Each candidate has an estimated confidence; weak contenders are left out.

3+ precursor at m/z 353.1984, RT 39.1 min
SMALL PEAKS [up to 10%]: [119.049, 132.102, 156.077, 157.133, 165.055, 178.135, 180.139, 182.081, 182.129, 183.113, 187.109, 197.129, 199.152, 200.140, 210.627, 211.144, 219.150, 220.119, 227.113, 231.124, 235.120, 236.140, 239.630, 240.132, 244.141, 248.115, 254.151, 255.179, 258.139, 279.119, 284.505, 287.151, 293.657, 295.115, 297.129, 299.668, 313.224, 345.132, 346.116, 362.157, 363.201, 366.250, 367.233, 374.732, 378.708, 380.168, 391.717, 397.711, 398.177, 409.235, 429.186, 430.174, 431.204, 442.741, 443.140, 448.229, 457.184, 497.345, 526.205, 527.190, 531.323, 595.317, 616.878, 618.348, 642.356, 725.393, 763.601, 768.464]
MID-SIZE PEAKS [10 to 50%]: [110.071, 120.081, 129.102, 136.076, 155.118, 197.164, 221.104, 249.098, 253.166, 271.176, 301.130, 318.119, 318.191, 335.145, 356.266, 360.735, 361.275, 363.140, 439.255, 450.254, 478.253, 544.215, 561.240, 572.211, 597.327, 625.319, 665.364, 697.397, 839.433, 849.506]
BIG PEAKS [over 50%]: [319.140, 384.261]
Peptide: KAALLNQHY
Match confidence: high
Elemental formula: C48H76N14O13 | Theoretical neutral mass: 1056.5716 Da | Error: +1.6 ppm | Share of listed intensity explained: 34% | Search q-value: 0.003 | Species: Homo sapiens | Observed mass: 1056.573 Da | Stretches of unproven order: K1-A2, N6-Q7
Peak labels:
- y1, 182.081
- y2, 319.140
- y4, 561.240
- b2, 200.140
- b3, 271.176
- b4, 384.261
- b5, 497.345
- y2-H2O, 301.130
- y3-H2O, 429.186
- y3-NH3, 430.174
- y4-NH3, 544.215
- b2-H2O, 182.129
- b2-NH3, 183.113
- b3-H2O, 253.166
- b3-NH3, 254.151
- b4-H2O, 366.250
- b4-NH3, 367.233
- a4, 356.266
- internal-NQH, 380.168
- Imm-H, 110.071
- Imm-Y, 136.076

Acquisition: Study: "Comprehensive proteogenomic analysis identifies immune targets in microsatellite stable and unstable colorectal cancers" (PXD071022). The sample was prepared from Homo sapiens. Sample details: material: primary tumor tissue (colon); clinical group: colorectal adenocarcinoma; extract: HLA class I peptides (W6/32 immunoprecipitation). These peptides were analyzed without prior protease digestion. The spectra were recorded on Orbitrap Ascend.